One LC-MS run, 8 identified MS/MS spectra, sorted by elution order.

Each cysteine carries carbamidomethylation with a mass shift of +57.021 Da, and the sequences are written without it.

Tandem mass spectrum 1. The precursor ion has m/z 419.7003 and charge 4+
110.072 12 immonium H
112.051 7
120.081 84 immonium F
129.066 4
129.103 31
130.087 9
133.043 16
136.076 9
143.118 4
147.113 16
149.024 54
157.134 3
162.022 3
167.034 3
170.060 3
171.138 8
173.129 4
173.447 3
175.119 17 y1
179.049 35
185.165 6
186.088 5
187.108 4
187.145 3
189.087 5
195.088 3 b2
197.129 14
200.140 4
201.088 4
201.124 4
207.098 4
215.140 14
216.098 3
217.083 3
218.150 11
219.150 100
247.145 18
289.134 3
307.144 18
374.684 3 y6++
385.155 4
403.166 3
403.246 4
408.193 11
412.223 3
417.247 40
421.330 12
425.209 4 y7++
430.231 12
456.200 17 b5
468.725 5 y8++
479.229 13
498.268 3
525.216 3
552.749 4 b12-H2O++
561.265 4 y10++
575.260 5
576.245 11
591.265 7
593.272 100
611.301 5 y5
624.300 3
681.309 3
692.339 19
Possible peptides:
1. HGFGGVGQSTHGQHNR, confident, 99%

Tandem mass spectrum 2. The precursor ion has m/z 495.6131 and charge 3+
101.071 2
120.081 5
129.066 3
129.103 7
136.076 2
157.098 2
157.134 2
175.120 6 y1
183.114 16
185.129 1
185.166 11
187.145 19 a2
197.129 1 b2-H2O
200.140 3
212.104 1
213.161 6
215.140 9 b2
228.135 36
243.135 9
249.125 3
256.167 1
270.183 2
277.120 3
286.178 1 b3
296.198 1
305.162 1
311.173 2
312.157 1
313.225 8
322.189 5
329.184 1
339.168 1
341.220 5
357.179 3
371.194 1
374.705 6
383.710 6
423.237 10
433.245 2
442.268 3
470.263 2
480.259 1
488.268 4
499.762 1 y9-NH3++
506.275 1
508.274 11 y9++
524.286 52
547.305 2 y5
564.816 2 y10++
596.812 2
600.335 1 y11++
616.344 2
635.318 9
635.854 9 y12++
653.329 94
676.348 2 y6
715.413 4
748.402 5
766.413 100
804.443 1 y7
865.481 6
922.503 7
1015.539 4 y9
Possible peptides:
1. TLAALPNKEGMLAR, probable, 90%

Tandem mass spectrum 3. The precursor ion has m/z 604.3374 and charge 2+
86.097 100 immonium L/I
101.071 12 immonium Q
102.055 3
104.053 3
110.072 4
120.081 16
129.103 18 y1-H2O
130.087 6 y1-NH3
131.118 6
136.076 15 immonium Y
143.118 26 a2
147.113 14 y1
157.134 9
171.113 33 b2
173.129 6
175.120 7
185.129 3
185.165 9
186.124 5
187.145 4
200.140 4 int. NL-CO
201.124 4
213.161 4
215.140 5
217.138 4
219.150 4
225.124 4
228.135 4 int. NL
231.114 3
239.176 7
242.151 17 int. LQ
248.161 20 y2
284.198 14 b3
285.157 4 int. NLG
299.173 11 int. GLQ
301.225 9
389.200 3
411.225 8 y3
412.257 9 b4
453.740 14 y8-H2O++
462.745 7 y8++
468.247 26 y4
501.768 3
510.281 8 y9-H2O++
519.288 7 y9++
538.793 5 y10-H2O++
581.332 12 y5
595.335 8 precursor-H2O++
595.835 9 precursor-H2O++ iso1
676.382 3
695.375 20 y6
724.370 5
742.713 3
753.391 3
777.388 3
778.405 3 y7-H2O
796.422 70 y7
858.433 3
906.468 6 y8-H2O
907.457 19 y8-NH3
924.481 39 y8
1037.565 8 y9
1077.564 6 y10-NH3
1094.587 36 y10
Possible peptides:
1. IGLQTNLGYTK, confident, 99%

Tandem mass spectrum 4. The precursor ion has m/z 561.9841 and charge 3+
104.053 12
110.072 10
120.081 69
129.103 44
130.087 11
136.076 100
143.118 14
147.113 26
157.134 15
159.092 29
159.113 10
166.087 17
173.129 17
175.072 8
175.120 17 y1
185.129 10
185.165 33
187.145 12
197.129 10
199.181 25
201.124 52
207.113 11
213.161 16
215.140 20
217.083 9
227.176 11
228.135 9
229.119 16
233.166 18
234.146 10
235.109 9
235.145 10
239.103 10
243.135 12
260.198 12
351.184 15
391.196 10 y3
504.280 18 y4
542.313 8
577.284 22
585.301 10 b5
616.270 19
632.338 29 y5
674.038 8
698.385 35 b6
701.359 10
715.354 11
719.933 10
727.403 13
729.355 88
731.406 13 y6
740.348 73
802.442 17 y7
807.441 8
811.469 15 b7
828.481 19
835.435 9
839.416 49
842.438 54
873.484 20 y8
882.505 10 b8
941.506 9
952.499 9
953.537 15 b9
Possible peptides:
1. IRDEAIIAAVQLSER, confident, 99%
Probable second peptide in the scan: DTGRDALIVYDDLSK [z=3] - y1 147.113, b2 217.083, y2 234.146, y5 577.284, b6 616.270, b7 729.355, y6 740.348, y7 839.416, b8 842.438, b9 941.506, y8 952.499

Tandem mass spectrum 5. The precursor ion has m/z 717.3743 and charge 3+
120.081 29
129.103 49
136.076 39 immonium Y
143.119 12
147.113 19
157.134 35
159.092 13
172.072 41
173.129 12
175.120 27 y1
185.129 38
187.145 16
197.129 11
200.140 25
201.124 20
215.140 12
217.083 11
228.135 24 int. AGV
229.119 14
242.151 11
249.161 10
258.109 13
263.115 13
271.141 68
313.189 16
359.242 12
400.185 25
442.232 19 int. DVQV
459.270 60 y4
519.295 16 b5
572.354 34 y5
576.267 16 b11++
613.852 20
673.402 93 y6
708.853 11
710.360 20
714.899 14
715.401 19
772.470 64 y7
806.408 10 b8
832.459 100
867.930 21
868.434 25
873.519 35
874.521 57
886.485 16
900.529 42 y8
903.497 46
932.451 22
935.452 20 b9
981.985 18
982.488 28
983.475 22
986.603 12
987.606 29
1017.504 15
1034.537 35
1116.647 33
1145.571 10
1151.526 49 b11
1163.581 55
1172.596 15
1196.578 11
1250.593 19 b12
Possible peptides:
1. KYAGVTDAETDVQVTLGQVR, confident, 99%
Probable second peptide in the scan: NGVEMAPIDNFVK [z=2] - y1 147.113, b2 172.072, b3 271.141, b4 400.185, y7 832.459, y8 903.497, y9 1034.537, y10 1163.581

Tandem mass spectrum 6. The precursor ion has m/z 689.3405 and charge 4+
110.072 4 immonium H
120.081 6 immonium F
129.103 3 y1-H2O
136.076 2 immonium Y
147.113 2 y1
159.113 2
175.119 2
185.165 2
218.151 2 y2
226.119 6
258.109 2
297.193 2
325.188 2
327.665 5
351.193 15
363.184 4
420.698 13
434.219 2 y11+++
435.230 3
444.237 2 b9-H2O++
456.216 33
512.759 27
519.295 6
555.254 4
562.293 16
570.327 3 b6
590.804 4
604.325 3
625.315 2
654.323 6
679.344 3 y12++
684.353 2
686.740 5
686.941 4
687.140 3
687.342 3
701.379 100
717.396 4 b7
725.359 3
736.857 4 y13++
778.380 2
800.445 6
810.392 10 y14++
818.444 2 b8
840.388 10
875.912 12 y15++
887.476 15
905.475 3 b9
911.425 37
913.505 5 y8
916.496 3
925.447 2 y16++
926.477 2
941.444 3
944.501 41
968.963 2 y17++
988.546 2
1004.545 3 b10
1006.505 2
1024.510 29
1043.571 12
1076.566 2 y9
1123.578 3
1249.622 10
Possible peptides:
1. KAIEAGFTSVMFDGSHYPIEENIAK, confident, 99%
Probable second peptide in the scan: HTTTNVADALVGSVPGLQMR [z=3] - y1 175.119, b5 555.254, y5 604.325, b6 654.323, y6 701.379, b7 725.359, y7 800.445, b8 840.388, y8 887.476, b9 911.425, y9 944.501, b10 1024.510, y10 1043.571, b11 1123.578

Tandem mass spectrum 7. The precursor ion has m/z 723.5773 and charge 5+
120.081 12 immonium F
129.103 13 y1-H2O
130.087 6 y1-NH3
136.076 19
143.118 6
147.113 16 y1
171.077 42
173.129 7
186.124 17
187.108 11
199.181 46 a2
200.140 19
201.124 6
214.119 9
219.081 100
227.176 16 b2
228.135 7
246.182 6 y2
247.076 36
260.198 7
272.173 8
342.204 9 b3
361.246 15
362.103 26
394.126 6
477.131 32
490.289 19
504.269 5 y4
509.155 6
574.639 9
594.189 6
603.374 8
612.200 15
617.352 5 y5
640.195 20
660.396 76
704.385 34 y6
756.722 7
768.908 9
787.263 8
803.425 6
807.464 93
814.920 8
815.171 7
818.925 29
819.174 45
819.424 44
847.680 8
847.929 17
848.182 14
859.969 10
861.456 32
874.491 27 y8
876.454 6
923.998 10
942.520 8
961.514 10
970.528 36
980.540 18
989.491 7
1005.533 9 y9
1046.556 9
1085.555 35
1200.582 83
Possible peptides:
1. LLDPPLHEFVPHQTATQKELANEMGISLEEVK, probable, 90%

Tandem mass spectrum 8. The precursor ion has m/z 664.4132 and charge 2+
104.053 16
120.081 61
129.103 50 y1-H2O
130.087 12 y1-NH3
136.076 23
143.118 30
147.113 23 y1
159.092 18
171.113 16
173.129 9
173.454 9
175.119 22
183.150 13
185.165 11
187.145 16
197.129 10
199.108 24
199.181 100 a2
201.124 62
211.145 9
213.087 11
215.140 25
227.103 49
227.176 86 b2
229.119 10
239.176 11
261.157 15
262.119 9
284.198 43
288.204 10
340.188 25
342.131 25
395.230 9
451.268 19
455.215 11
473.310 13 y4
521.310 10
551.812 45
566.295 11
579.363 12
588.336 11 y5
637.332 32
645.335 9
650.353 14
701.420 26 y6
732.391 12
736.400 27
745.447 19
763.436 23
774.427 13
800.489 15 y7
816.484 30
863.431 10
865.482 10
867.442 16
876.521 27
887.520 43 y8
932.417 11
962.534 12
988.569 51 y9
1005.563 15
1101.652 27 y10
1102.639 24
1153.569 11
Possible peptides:
1. LLITSVIDNLVK, confident, 99%
Probable second peptide in the scan: GLLVPDEITNAMVADYLR [z=3] - b2 171.113, y1 175.119, b3 284.198, y2 288.204, y3 451.268, y4 566.295, y5 637.332, y6 736.400, y7 867.442, y10 1153.569

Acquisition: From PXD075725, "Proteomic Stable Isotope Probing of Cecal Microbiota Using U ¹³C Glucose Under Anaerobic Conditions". Sample conditions: organism: mouse cecal microbiota; treatment: 100% U-13C glucose labelling; medium: deoxygenated M9 medium with 0.3 g/L sodium thioglycolate; setting: anaerobic incubation. Digestion: trypsin. MS2 spectra: HCD, acquired on Orbitrap Fusion Lumos.